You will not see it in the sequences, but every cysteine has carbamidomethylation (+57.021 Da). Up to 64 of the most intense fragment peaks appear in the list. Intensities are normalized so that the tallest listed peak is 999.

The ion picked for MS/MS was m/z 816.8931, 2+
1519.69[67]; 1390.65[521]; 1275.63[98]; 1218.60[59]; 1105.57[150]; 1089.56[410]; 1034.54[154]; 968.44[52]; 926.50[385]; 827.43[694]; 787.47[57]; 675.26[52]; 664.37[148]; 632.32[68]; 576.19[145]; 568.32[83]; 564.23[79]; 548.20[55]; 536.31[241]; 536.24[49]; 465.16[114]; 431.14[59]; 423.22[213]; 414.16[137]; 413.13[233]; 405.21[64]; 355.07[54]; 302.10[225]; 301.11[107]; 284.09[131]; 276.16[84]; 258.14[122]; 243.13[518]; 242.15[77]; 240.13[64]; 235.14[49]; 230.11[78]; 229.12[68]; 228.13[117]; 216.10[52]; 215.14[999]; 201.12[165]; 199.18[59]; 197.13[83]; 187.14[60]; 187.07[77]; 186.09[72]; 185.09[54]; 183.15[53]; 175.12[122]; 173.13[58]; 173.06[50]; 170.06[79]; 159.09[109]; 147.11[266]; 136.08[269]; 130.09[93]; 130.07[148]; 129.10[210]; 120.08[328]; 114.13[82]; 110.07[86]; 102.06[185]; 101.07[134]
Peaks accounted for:
101.07	immonium Q
102.06	immonium E
120.08	immonium F
129.10	y1-18
130.09	y1-17
136.08	immonium Y
147.11	y1
173.06	internal-N[Deamidated]G
187.07	internal-GE
215.14	a2
242.15	internal-QL
243.13	b2
258.14	y2-18
276.16	y2
284.09	internal-EN[Deamidated]G-18
302.10	internal-EN[Deamidated]G
405.21	y3-18
423.22	y3
431.14	internal-EN[Deamidated]GE
465.16	internal-N[Deamidated]GEY
536.31	y4
664.37	y5
827.43	y6
926.50	y7
1089.56	y8
1218.60	y9
1275.63	y10
1390.65	y11
1519.69	y12
Ranked matches:
1. IEN[Deamidated]GEYVYQLFQ[Deamidated]K (0.99)
Molecular formula: C76H109N15O25 | Mass error: -0.2 ppm | Share of listed intensity explained: 69% | Cleavages seen: 12 of 12 | Order not fixed by the main ion series: none

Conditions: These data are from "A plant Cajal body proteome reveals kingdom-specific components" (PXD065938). The sample was prepared from Nicotiana benthamiana. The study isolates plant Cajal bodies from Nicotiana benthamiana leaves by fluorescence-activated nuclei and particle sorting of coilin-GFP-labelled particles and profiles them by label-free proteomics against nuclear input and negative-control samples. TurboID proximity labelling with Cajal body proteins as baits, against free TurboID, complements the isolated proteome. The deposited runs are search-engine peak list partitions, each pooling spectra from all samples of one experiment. Conditions of this sample: material: leaf; extract: streptavidin-enriched biotinylated proteins; treatment: biotin labelling; method: Q Exactive HF, top7; pooled peak list. The sample was digested using trypsin. These are deconvoluted peaks, so an ion of higher charge, the precursor included, can appear at its 1+ m/z.